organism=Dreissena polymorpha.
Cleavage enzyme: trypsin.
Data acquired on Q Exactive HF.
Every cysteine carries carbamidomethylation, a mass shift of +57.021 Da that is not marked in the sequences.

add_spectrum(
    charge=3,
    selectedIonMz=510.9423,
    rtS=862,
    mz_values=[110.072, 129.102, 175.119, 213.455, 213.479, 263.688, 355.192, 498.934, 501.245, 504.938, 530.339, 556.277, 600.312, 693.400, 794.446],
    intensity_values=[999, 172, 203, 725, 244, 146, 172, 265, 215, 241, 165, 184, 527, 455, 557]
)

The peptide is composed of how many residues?
12 residues.

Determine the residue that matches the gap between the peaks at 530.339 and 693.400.
The observed gap, 163.061, agrees with the residue mass of tyrosine (Y), 163.063.

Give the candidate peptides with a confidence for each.
ERNTVHTYKNLR, 99%

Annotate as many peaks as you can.
110.072 -> H immonium, 175.119 -> y1, 501.245 -> b4, 504.938 -> parent-H2O³⁺, 530.339 -> y4, 556.277 -> b9-H2O²⁺, 600.312 -> b5, 693.400 -> y5, 794.446 -> y6

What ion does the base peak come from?
The peak at m/z 110.072 comes from H immonium, that is, the immonium ion of histidine.

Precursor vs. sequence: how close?
Theoretical m/z 510.9427; mass error -0.8 ppm.

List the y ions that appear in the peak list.
y1, y4, y5 and y6.

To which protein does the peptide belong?
Vitellogenin domain-containing protein (DPMN_192633, A0A9D4BFA6), residues 199 to 210.